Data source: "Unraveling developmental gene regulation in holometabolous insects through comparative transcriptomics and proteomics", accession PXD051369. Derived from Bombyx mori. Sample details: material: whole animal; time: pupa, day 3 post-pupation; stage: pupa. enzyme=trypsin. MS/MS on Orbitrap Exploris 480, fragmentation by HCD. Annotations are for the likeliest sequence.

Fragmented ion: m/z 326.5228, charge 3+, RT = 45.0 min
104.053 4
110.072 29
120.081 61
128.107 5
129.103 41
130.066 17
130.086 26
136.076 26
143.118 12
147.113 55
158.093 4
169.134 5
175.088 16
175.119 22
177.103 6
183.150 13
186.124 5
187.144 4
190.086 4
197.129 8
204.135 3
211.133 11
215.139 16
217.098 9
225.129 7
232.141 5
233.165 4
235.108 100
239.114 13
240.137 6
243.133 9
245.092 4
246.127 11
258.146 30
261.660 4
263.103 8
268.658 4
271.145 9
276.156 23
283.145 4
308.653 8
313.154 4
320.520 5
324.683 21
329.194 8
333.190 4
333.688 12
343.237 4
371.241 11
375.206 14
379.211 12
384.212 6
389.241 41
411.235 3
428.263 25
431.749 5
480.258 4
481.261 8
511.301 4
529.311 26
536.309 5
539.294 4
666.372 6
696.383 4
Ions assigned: y1 +R at 175.119, y3 +PV at 371.241, y3 2+ at 186.124, y4 +G at 428.263, y5 +T at 529.311, y6 +H at 666.372, y6 2+ at 333.688, y7 2+ +T at 384.212, b4 2+ at 225.129, y1-NH3 at 158.093, y4-NH3 at 411.235, y5-H2O at 511.301, y6-H2O 2+ at 324.683, y7-H2O 2+ at 375.206, y8-H2O 2+ at 431.749, a2 at 183.150, parent-H2O 3+ at 320.520, imm(H) at 110.072
Best match: PITHTGPVR [confident]
Elemental formula: C43H72N14O12; Mass error: +1.2 ppm; Share of listed intensity explained: 25%; Bonds covered: 6 of 8; Neutral mass: 976.547 Da; Peptide ends: one end was not made by the enzyme; Stretches of unproven order: P1-I2, P7-V8